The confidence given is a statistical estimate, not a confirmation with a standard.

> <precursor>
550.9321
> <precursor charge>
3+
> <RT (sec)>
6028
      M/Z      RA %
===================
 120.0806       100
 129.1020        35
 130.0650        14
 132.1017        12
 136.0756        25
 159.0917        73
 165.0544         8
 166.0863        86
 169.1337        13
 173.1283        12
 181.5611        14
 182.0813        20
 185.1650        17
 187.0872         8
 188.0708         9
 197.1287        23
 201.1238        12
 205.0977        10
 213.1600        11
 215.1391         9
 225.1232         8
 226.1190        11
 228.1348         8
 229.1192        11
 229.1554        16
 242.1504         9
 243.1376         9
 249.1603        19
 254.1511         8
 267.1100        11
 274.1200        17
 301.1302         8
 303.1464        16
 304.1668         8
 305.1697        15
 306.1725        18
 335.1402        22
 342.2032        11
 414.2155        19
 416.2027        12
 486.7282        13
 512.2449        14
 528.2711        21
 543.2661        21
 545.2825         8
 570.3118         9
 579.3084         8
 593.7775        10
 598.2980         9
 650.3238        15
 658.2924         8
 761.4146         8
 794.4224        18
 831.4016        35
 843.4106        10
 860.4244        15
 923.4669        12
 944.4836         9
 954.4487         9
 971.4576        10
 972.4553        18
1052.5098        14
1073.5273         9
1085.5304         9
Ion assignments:
- 166.0863: y1
- 414.2155: b3
- 543.2661: b4
- 658.2924: b5
- 843.4106: b7
- 972.4553: b8
- 486.7282: b8^2+
- 1085.5304: b9
- 650.3238: b11^2+
- 954.4487: b8-H2O
- 249.1603: a2
- 120.0806: imm F
- 136.0756: imm Y
- 159.0917: imm W
Candidate: IYHEDGKEIVDWF (prob. 99%)
Elemental formula: C78H107N17O23
Mass error: +1.1 ppm
Bond coverage: 8 of 12
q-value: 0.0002
From protein: Arf-GAP with dual PH domain-containing protein 1 (ADAP1, O75689)
Neutral mass: 1649.774 Da

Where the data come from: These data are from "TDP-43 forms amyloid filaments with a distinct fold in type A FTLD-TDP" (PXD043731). Sample from Homo sapiens. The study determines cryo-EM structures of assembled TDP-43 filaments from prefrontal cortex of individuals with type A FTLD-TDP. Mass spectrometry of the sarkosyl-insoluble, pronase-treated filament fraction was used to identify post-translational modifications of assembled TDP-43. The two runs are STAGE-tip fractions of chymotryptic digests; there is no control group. Protease: chymotrypsin. The mass spectrometer used was Orbitrap Eclipse, with HCD as the fragmentation method.